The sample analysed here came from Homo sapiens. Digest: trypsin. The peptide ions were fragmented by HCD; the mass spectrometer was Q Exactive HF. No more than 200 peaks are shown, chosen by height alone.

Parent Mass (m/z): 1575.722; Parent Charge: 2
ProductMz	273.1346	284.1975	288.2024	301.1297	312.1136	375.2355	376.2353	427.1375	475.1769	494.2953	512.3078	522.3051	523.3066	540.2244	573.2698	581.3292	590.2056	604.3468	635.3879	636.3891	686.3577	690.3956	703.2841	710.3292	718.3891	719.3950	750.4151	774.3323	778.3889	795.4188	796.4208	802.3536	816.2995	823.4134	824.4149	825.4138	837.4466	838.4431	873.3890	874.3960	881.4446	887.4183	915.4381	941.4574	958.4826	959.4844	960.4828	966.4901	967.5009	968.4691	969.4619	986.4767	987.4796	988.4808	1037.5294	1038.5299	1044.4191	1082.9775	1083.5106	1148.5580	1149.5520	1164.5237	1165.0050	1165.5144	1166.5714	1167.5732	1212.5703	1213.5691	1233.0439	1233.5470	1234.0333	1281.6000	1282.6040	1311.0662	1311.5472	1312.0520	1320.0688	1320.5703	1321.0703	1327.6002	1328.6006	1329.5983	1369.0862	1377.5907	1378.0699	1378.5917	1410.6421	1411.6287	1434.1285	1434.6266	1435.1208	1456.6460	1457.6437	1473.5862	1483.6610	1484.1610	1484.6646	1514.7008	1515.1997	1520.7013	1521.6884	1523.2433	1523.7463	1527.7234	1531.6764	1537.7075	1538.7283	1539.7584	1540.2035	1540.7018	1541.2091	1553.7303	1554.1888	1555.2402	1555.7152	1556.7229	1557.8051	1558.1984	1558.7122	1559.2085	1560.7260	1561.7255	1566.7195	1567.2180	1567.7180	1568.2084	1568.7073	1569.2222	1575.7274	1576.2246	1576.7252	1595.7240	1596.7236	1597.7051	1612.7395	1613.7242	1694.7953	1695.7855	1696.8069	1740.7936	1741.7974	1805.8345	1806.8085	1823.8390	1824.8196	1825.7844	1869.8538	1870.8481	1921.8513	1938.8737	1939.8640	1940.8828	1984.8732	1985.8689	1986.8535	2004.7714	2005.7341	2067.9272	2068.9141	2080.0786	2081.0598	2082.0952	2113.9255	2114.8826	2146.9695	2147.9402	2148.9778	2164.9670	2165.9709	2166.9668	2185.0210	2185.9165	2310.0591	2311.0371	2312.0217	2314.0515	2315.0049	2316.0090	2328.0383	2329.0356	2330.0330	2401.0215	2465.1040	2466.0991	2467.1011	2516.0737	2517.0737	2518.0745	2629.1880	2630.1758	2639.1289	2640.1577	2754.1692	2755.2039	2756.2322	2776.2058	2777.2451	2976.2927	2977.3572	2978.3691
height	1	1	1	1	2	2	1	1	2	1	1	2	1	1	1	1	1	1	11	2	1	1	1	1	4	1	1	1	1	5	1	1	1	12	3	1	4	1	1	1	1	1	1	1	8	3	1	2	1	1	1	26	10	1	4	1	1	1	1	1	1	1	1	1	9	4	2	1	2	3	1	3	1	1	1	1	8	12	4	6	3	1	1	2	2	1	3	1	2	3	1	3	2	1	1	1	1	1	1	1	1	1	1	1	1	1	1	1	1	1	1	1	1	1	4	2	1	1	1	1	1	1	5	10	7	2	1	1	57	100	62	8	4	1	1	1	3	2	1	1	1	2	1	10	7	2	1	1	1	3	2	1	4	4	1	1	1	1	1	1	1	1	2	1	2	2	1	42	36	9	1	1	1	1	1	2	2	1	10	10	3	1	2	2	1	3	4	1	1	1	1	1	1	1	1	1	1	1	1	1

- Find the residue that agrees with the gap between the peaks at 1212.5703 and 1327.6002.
  They sit 115.0299 apart, and that matches aspartate (D) (residue mass 115.0269).

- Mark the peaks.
  288.2024 (y2); 375.2355 (y3); 522.3051 (y4); 635.3879 (y5); 750.4151 (y6); 837.4466 (y7); 966.4901 (y8); 1037.5294 (y9); 1166.5714 (y10); 1281.6000 (y11); 1410.6421 (y12); 1538.7283 (y13); 1595.7240 (y14); 1694.7953 (y15); 1823.8390 (y16); 1938.8737 (y17); 2067.9272 (y18); 2164.9670 (y19); 1082.9775 (y19^2+); 2328.0383 (y20); 1164.5237 (y20^2+); 2465.1040 (y21); 1233.0439 (y21^2+); 2639.1289 (y22); 1320.0688 (y22^2+); 2754.1692 (y23); 1377.5907 (y23^2+); 1434.1285 (y24^2+); 1483.6610 (y25^2+); 1540.2035 (y26^2+); 284.1975 (b3); 512.3078 (b5); 686.3577 (b6); 823.4134 (b7); 986.4767 (b8); 1212.5703 (b10); 1327.6002 (b11); 1456.6460 (b12); 1555.7152 (b13); 1612.7395 (b14); 1740.7936 (b15); 1869.8538 (b16); 1984.8732 (b17); 2113.9255 (b18); 2401.0215 (b21); 2516.0737 (b22); 2776.2058 (b24); 2976.2927 (b26); 1148.5580 (y10-H2O); 1520.7013 (y13-H2O); 1521.6884 (y13-NH3); 1805.8345 (y16-H2O); 1806.8085 (y16-NH3); 1921.8513 (y17-NH3); 2146.9695 (y19-H2O); 2147.9402 (y19-NH3); 1311.0662 (y22-H2O^2+); 1311.5472 (y22-NH3^2+); 1369.0862 (y23-NH3^2+); 1531.6764 (y26-NH3^2+); 494.2953 (b5-H2O); 968.4691 (b8-H2O); 1537.7075 (b13-H2O); 795.4188 (a7); 958.4826 (a8); 1527.7234 (a13); 1566.7195 (p-H2O^2+); 1575.7274 (p^2+); 273.1346 (int. HY-CO); 301.1297 (int. HY); 312.1136 (int. C[+71.0371]H); 427.1375 (int. DC[+71.0371]H); 475.1769 (int. C[+71.0371]HY); 540.2244 (int. LDC[+71.0371]H); 590.2056 (int. DC[+71.0371]HY); 376.2353 (y3 M+1); 523.3066 (y4 M+1); 636.3891 (y5 M+1); 796.4208 (a7 M+1); 824.4149 (b7 M+1); 825.4138 (b7 M+2); 838.4431 (y7 M+1); 959.4844 (a8 M+1); 960.4828 (a8 M+2); 967.5009 (y8 M+1); 987.4796 (b8 M+1); 988.4808 (b8 M+2); 1038.5299 (y9 M+1); 1149.5520 (y10-H2O M+1); 1167.5732 (y10 M+1); 1213.5691 (b10 M+1); 1233.5470 (y21^2+ M+1); 1282.6040 (y11 M+1); 1312.0520 (y22-NH3^2+ M+1); 1320.5703 (y22^2+ M+1); 1321.0703 (y22^2+ M+2); 1328.6006 (b11 M+1); 1329.5983 (b11 M+2); 1434.6266 (y24^2+ M+1); 1435.1208 (y24^2+ M+2); 1457.6437 (b12 M+1); 1484.1610 (y25^2+ M+1); 1484.6646 (y25^2+ M+2); 1540.7018 (y26^2+ M+1); 1541.2091 (y26^2+ M+2); 1556.7229 (b13 M+1); 1567.2180 (p-H2O^2+ M+1); 1567.7180 (p-H2O^2+ M+2); 1568.2084 (p-H2O^2+ M+3); 1576.2246 (p^2+ M+1); 1576.7252 (p^2+ M+2); 1596.7236 (y14 M+1); 1695.7855 (y15 M+1); 1741.7974 (b15 M+1); 1870.8481 (b16 M+1); 1939.8640 (y17 M+1); 1940.8828 (y17 M+2); 1985.8689 (b17 M+1); 2068.9141 (y18 M+1); 2165.9709 (y19 M+1); 2166.9668 (y19 M+2); 2329.0356 (y20 M+1); 2330.0330 (y20 M+2); 2466.0991 (y21 M+1); 2467.1011 (y21 M+2); 2517.0737 (b22 M+1); 2518.0745 (b22 M+2)

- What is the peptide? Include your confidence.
  ALVLDC[+71.0371]HYPEDEVGQEDEAESDIFSIR
ID confidence: fairly confident, 90%
Runners-up: none in contention

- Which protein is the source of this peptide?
  Complement component 1 Q subcomponent-binding protein, mitochondrial (C1QBP, Q07021), residues 181 to 207.

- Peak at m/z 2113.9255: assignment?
  The peak at m/z 2113.9255 is assigned to b18, which represents the first 18 residues (ALVLDCHYPEDEVGQEDE), charge 1+.

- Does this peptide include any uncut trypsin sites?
  It has none.